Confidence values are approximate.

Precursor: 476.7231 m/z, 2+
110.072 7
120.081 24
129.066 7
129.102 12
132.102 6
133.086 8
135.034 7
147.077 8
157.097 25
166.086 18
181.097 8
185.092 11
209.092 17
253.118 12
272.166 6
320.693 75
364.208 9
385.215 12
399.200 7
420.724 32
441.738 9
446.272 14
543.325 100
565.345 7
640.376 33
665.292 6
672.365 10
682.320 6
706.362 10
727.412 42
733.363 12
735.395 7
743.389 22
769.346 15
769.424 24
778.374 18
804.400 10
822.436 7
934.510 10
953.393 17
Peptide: SSLSHTSSF
Estimated probability: 0.99
Modifications: none
Molecular formula: C40H61N11O16
Calculated monoisotopic mass: 951.4298 Da
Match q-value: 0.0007
Species: Homo sapiens
Peak identities:
110.072 7 immonium H
120.081 24 immonium F
129.066 7 ?
129.102 12 ?
132.102 6 ?
133.086 8 ?
135.034 7 ?
147.077 8 a2
157.097 25 ?
166.086 18 y1
181.097 8 ?
185.092 11 ?
209.092 17 ?
253.118 12 y2
272.166 6 ?
320.693 75 ?
364.208 9 ?
385.215 12 ?
399.200 7 ?
420.724 32 ?
441.738 9 ?
446.272 14 ?
543.325 100 ?
565.345 7 ?
640.376 33 ?
665.292 6 y6
672.365 10 ?
682.320 6 b7-18
706.362 10 ?
727.412 42 ?
733.363 12 ?
735.395 7 ?
743.389 22 ?
769.346 15 b8-18
769.424 24 ?
778.374 18 y7
804.400 10 ?
822.436 7 ?
934.510 10 ?
953.393 17 ?

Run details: Taxon: Homo sapiens. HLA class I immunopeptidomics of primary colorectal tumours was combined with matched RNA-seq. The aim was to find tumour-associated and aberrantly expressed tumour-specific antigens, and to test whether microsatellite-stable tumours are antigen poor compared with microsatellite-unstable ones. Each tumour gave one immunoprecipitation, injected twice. Sample conditions: material: primary tumor tissue (colon); clinical group: colorectal adenocarcinoma; extract: HLA class I peptides (W6/32 immunoprecipitation). No enzymatic digestion preceded the measurement of these peptides. The instrument in this experiment was Orbitrap Ascend.